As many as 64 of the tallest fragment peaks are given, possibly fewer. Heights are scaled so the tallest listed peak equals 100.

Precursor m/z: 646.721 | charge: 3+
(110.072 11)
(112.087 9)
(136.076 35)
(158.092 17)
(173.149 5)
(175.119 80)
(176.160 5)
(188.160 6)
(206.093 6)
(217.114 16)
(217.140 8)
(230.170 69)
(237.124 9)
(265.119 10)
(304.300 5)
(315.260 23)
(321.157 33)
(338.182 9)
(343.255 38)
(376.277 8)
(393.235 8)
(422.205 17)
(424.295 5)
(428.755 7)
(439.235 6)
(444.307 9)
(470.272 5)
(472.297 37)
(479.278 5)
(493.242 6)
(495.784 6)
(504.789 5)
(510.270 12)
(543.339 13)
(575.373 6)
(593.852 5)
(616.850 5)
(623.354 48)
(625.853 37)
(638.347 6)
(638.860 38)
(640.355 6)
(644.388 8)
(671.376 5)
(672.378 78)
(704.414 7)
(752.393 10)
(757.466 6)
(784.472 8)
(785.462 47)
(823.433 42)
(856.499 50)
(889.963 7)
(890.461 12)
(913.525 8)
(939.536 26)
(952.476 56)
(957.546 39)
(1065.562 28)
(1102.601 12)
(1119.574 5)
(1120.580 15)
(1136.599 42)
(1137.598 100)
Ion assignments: 376.277 is y1 +K[+229.1629]; 575.373 is y3 +AQ; 704.414 is y4 +E; 343.255 is b1 +[+229.1629]-L; 784.472 is b6; 504.789 is b8^2+ +HS; 495.784 is b8-H2O^2+; 315.260 is a1; 110.072 is H immonium; 230.170 is tag ion
Peptide call: [+229.1629]-LSPTVGHSLIEAQK[+229.1629] (likely)
Measured neutral mass: 1937.141 Da

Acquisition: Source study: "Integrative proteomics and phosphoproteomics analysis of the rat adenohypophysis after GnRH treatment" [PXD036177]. Organism: Rattus norvegicus. Recorded for this sample: material: adenohypophysis; multiplexed conditions: negative control and GnRH (gonadorelin) treated. Peptides were generated by digestion with trypsin. MS instrument: Q Exactive HF | fragmentation: HCD.